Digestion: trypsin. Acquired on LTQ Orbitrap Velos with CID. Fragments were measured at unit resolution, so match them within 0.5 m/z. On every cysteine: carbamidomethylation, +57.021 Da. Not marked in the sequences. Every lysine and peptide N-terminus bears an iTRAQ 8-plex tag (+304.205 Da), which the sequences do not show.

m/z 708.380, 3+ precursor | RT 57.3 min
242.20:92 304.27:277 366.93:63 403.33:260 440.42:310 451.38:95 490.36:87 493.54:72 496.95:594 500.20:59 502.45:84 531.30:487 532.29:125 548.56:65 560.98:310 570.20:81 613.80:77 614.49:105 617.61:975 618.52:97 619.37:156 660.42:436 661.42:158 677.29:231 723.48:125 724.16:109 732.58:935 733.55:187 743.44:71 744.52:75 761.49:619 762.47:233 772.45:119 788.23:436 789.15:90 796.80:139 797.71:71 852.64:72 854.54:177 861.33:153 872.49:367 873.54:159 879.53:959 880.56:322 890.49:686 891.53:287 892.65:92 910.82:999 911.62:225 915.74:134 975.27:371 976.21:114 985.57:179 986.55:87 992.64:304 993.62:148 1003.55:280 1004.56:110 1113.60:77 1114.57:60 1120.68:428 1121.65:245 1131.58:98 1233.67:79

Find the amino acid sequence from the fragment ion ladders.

Precursor neutral mass is 2122.118 Da (m/z 708.380, charge state 3+).

Beginning at water plus a proton (19.018), read the y ions from the C-terminus:
y2 304.27: +285.25 = a gap (could be E + R, or V + W, in either order)
y3 403.33: +99.06 = V
y4 531.30: +127.97 = Q
y5 660.42: +129.12 = E
y6 761.49: +101.07 = T
y7 890.49: +129.00 = E
y8 1003.55: +113.06 = L/I
y9 1131.58: +128.03 = Q
The whole peptide (MH+) lies 991.55 above the last y ion, matching an unresolved gap

b-ion ladder, read starting at the N-terminus, from a single proton (1.007):
b2 490.36: +489.35 = a gap (could be A + N, or G + Q, after taking off the terminal +304.21, in either order)
b3 619.37: +129.01 = E
b5 879.53: +260.16 = a gap (could be E + M, or F + L/I, or L/I + M(+15.99), or P + Y, in either order)
b6 992.64: +113.11 = L/I
b7 1120.68: +128.04 = Q
b8 1233.67: +112.99 = L/I

That gives [489.35]E[260.16]LQLETEQV[285.25]; these steps do not settle the rest. Any L could be I.

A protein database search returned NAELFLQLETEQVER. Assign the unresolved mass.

Gap 489.35 -> [iTRAQ8plex]-NA (489.285)
Gap 260.16 -> LF (260.152)
Gap 285.25 -> ER (285.144)
Its calculated mass is 2122.121 Da, and the precursor gives 2122.118.

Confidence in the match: secure, 99%
Peak assignments:
* 304.27 = y2
* 403.33 = y3
* 531.30 = y4
* 660.42 = y5
* 761.49 = y6
* 890.49 = y7
* 1003.55 = y8
* 502.45 = y8 2+
* 1131.58 = y9
* 490.36 = b2
* 619.37 = b3
* 366.93 = b4 2+
* 879.53 = b5
* 440.42 = b5 2+
* 992.64 = b6
* 1120.68 = b7
* 560.98 = b7 2+
* 1233.67 = b8
* 617.61 = b8 2+
* 861.33 = b12 2+
* 910.82 = b13 2+
* 975.27 = b14 2+
* 743.44 = y6-H2O
* 985.57 = y8-H2O
* 493.54 = y8-H2O 2+
* 1113.60 = y9-H2O
* 613.80 = y10-H2O 2+
* 723.48 = b10-H2O 2+
* 788.23 = b11-H2O 2+
* 732.58 = b10 2+ or b4
* 532.29 = y4 iso1
* 661.42 = y5 iso1
* 762.47 = y6 iso1
* 880.56 = b5 iso1
* 891.53 = y7 iso1
* 986.55 = y8-H2O iso1
* 993.62 = b6 iso1
* 1004.56 = y8 iso1
* 1121.65 = b7 iso1